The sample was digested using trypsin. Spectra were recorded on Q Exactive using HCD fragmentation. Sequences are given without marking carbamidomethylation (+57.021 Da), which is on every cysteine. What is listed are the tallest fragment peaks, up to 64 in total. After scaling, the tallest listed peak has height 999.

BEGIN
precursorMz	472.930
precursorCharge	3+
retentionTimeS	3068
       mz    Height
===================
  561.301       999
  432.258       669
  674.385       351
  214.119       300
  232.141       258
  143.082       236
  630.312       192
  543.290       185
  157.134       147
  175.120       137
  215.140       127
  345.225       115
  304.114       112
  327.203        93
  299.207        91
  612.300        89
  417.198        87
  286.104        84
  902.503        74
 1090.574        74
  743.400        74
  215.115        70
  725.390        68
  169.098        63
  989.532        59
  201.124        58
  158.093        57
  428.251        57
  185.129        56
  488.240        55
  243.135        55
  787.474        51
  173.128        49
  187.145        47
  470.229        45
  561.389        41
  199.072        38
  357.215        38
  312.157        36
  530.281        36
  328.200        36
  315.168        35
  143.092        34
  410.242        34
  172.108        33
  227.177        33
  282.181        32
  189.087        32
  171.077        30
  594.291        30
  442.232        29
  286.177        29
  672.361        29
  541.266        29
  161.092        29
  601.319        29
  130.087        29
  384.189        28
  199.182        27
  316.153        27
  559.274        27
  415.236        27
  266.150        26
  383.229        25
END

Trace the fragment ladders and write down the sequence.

With a charge of 3+, the precursor at m/z 472.930 amounts to 1415.768 Da as a neutral molecule.

y ladder (C-terminus first), start = water + proton (19.018):
y1 175.120: +156.102 = R
y2 232.141: +57.021 = G
y3 345.225: +113.084 = L/I
y4 432.258: +87.033 = S
y5 561.301: +129.043 = E
y6 674.385: +113.084 = L/I
y7 787.474: +113.089 = L/I
y8 902.503: +115.029 = D
y9 989.532: +87.029 = S
y10 1090.574: +101.042 = T
Between the last y ion and the whole peptide (MH+): 326.20 = unidentified residues

Reading the b ions from the N-terminus, with a proton (1.007) as the start:
b2 143.082: +142.075 = maybe A + A
b3 214.119: +71.037 = A
b4 327.203: +113.084 = L/I
b5 428.251: +101.048 = T
b7 630.312: +202.061 = maybe A + M, or D + S; order not shown
b8 743.400: +113.088 = L/I

That gives <gap 142.075>ALTSDLLESLGR; these steps do not settle the rest. Read L as L or I.

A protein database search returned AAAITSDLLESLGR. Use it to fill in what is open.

AA accounts for the 142.075 gap (calc. 142.074).
Its calculated mass is 1415.762 Da, and the precursor gives 1415.768.

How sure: 99%
Peak annotations:
- 143.08: b_2
- 157.13: internal AI-CO
- 158.09: y_1-NH3
- 161.09: internal TS-CO
- 171.08: internal TS-H2O
- 173.13: internal SL-CO
- 175.12: y_1
- 185.13: internal AI
- 187.15: internal IT-CO
- 189.09: internal TS
- 199.18: internal LL-CO
- 201.12: internal SL
- 214.12: b_3
- 215.12: y_2-NH3
- 215.14: internal IT
- 227.18: internal LL
- 232.14: y_2
- 243.14: internal LE
- 286.10: internal TSD-H2O
- 286.18: internal AIT
- 299.21: a_4
- 304.11: internal TSD
- 316.15: internal SDL
- 327.20: b_4
- 328.20: y_3-NH3
- 345.23: y_3
- 357.22: internal AAIT
- 410.24: b_5-H2O
- 415.24: y_4-NH3
- 417.20: internal ITSD
- 428.25: b_5
- 432.26: y_4
- 543.29: y_5-H2O
- 561.30: y_5
- 612.30: b_7-H2O
- 630.31: b_7
- 674.39: y_6
- 725.39: b_8-H2O
- 743.40: b_8
- 787.47: y_7
- 902.50: y_8
- 989.53: y_9
- 1090.57: y_10